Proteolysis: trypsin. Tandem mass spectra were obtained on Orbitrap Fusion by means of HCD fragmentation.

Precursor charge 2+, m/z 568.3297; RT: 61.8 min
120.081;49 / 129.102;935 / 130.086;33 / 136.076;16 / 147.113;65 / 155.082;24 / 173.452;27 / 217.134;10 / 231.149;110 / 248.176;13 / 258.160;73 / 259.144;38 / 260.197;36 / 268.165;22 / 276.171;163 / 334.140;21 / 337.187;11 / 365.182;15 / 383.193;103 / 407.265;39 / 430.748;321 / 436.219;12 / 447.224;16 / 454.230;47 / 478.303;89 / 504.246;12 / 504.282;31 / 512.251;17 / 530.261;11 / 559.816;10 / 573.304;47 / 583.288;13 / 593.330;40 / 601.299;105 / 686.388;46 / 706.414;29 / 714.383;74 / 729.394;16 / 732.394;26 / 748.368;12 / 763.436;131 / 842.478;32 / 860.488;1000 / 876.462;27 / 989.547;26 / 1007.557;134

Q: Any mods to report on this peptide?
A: None.

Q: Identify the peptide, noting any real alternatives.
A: KFPGLDAFLK (99%)

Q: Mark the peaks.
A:
y_8 860.49
y_1-H2O 129.10
y_8 2+ 430.75
b_2 276.17
y_9 1007.56
y_7 763.44
int. PGLDAF 601.30
int. PGLD 383.19
y_4 478.30
b_2-H2O 258.16
y_1 147.11
imm. F 120.08
int. PGLDA 454.23
y_5 593.33
y_3 407.27
b_2-NH3 259.14
y_2 260.20
y_1-NH3 130.09
y_8-H2O 842.48
y_9 2+ 504.28
y_6 706.41
b_8 876.46
b_9 989.55
int. PG 155.08
int. PGL 268.17
int. DAF 334.14
int. LDAF 447.22
b_7 729.39
a_2 248.18
p-NH3 2+ 559.82

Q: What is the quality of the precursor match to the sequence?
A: m/z calculated: 568.3291. Resulting error: +1.0 ppm.

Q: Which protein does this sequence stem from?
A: Uncharacterized protein (SMUL_3261, A0AA86E454, Sulfurospirillum multivorans), residues 75 to 84.

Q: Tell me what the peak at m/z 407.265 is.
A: The identity of the m/z 407.265 peak is y_3: the last 3 residues (FLK), charge 1+.

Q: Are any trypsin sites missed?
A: The number of missed sites is 1: after K1.